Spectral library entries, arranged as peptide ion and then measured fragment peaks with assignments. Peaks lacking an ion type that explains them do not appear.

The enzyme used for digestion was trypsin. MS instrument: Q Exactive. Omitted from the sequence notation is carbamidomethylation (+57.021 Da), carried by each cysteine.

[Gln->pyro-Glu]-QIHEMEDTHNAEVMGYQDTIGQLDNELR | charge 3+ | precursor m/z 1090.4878
158.093	2	y1-NH3
175.119	3	y1
244.093	4	int QD
288.203	12	y2
292.130	3	int YQ
334.188	11	a3
362.182	37	b3
463.229	6	a4
491.224	40	b4
531.287	32	y4
646.319	7	y5
701.271	4	b12-NH3^2
751.299	5	b6
759.310	7	b13^2
866.330	12	b7
944.480	100	y8
967.388	7	b8
1057.558	15	y9
1104.427	6	b9
1158.607	24	y10
1218.487	41	b10
1273.625	16	y11
1289.520	33	b11
1401.674	6	y12
1418.568	95	b12
1621.786	16	y14
Estimated confidence: almost certain